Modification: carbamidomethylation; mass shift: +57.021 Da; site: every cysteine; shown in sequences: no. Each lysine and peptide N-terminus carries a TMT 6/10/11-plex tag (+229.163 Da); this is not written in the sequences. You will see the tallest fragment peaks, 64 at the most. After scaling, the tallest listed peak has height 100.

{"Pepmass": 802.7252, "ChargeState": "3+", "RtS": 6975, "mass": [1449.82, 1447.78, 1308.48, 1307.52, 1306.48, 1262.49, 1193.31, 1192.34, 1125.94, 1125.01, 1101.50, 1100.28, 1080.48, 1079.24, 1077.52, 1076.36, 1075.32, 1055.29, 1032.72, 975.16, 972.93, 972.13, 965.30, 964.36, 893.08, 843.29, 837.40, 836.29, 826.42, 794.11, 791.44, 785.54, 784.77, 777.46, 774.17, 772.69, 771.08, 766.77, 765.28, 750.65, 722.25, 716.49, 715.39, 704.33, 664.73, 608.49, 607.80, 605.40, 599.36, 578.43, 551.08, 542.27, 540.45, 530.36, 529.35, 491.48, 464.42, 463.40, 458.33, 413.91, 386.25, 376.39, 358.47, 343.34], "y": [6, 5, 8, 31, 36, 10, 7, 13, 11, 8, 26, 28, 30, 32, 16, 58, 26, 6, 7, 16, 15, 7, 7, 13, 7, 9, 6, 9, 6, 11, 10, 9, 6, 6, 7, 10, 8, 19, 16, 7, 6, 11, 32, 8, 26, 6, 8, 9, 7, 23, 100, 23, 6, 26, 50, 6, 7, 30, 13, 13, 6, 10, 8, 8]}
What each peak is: y1 +K (376.39); y2 +S (463.40); y3 +D (578.43); y4 +H (715.39); y5 +Q (843.29); y7 +PC (1100.28); y7++ (551.08); y8++ +N (607.80); y9++ +L (664.73); y10++ +D (722.25); y14++ (975.16); y15++ +D (1032.72); b1 +L (343.34); b2 +D (458.33); b3 +F (605.40); b4 +C (765.28); b5 +A (836.29); b6 +Q (964.36); b7 +D (1079.24); b8 +L (1192.34); b9 +N (1306.48); b14++ (972.93); y5-NH3 (826.42); y2 isotope (464.42); y4 isotope (716.49); b6 isotope (965.30); b8 isotope (1193.31); b9 isotope (1307.52)
Assignment: LDFCAQDLNPCQHDSK [very high, 99%]
Modified residues: only the fixed ones | Calculated mass: 2405.1510 Da | Share of listed intensity explained: 52% | Backbone bonds with an ion: 14 of 15 | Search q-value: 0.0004 | Protein match: Slit homolog 2 protein (SLIT2, O94813) | Position in protein: 1037-1052 | Protein's organism: Homo sapiens

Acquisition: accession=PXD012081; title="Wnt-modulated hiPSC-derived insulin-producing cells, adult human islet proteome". This sample is of Homo sapiens origin. Conditions of this sample: run type: fraction series; material: hiPSC-derived pancreatic endocrine cells and adult pancreatic islets (mixed in TMT pool); extract: basic pH reversed-phase peptide fraction. Digestion protease: trypsin. Instrument used: Orbitrap Fusion. Fragmentation used: CID. MS2 resolution: low (0.5 m/z tolerance).